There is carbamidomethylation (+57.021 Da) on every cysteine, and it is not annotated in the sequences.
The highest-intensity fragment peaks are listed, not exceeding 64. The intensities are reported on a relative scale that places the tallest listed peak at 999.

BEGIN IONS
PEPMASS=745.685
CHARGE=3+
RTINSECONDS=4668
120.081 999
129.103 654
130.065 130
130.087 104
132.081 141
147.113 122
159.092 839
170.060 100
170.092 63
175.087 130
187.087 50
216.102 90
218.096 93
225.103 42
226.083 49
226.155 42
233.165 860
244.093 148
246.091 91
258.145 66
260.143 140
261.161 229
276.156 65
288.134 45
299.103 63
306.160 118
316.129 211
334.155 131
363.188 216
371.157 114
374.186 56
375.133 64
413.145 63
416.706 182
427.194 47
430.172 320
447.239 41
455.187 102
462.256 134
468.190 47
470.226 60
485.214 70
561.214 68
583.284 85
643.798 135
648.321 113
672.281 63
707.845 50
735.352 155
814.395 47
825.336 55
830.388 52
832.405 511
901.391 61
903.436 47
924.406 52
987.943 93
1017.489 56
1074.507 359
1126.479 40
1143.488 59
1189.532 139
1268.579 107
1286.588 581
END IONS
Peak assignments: y1 = 147.113, y2 = 276.156, y3 = 363.188, y4 = 462.256, y6 = 648.321, y7 = 735.352, y8 = 832.405, y8²⁺ = 416.706, y9 = 903.436, y11 = 1017.489, y12 = 1074.507, y13 = 1189.532, y14 = 1286.588, y14²⁺ = 643.798, y15²⁺ = 707.845, y17²⁺ = 830.388, y19²⁺ = 987.943, b2 = 261.161, b3 = 447.239, y1-H2O = 129.103, y1-NH3 = 130.087, y2-H2O = 258.145, y8-H2O = 814.395, y14-H2O = 1268.579, a2 = 233.165, int(NM-CO) = 218.096, int(EN-H2O) = 226.083, int(KP) = 226.155, int(EN) = 244.093, int(NM) = 246.091, int(MK) = 260.143, int(WE-CO) = 288.134, int(FW-CO) = 306.160, int(WE) = 316.129, int(FW) = 334.155, int(PSGE) = 371.157, int(NMK) = 374.186, int(ENM) = 375.133, int(WEN) = 430.172, int(PN[Deamidated]GGGA) = 455.187, int(PSGEV) = 470.226, int(WENM) = 561.214, immonium F = 120.081, immonium W = 159.092
Hits:
1) IFWENMKPN[Deamidated]GGGAPSGEVSEK 0.99
Chemical formula: C98H147N25O33S | Intensity explained: 86% | Backbone bonds with an ion: 16 of 20 | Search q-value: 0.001 | Neutral mass: 2234.033 Da

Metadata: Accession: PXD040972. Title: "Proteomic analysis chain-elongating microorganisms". Recorded for this sample: organism: Clostridium kluyveri-dominated enrichment culture; material: cell pellet; medium: mineral medium. Protein cleavage by trypsin. The fragmentation method was HCD, and the measurements were made on Q Exactive.